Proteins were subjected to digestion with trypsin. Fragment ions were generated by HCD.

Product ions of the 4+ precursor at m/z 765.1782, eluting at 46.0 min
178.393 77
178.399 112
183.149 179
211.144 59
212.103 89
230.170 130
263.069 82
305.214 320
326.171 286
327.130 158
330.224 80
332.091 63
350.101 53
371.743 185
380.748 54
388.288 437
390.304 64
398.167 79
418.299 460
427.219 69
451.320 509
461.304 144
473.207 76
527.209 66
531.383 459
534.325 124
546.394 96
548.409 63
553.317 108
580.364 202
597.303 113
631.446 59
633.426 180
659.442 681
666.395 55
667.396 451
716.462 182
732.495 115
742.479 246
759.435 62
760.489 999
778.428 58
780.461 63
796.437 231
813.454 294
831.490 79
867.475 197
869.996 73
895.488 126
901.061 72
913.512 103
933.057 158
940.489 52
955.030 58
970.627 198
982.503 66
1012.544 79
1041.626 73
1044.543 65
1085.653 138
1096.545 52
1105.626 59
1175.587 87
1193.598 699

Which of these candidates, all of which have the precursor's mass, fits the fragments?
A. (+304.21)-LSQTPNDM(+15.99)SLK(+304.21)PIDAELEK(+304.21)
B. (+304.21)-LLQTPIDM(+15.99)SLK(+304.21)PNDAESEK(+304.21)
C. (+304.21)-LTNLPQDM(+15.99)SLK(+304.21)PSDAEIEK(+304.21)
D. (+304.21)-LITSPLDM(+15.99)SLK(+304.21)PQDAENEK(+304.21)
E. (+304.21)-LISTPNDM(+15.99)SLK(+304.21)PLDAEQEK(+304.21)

B, namely (+304.21)-LLQTPIDM(+15.99)SLK(+304.21)PNDAESEK(+304.21).

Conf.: very high
What each peak is: int. PI-28 = 183.149 | int. PI = 211.144 | int. PN = 212.103 | int. DM(+15.99) = 263.069 | intact tag = 305.214 | int. PID = 326.171 | int. PND = 327.130 | int. DM(+15.99)S-18 = 332.091 | int. DM(+15.99)S = 350.101 | a1 = 390.304 | int. PNDA = 398.167 | b1 = 418.299 | int. TPID = 427.219 | y1 = 451.320 | int. PIDM(+15.99) = 473.207 | int. PNDAE = 527.209 | b2 = 531.383 | int. LK(+304.21) = 546.394 | y2 = 580.364 | y8(2+) = 597.303 | a3 = 631.446 | int. SLK(+304.21) = 633.426 | b3 = 659.442 | y3 = 667.396 | a4 = 732.495 | b4-18 = 742.479 | int. K(+304.21)PND = 759.435 | b4 = 760.489 | y4-18 = 778.428 | int. M(+15.99)SLK(+304.21) = 780.461 | y4 = 796.437 | y9(2+) = 813.454 | y5 = 867.475 | y10(2+) = 869.996 | y11(2+) = 913.512 | b11(2+) = 933.057 | b6 = 970.627 | y6 = 982.503 | y13-64(2+) = 1012.544 | y13(2+) = 1044.543 | b7 = 1085.653 | y7 = 1096.545 | y8-18 = 1175.587 | y8 = 1193.598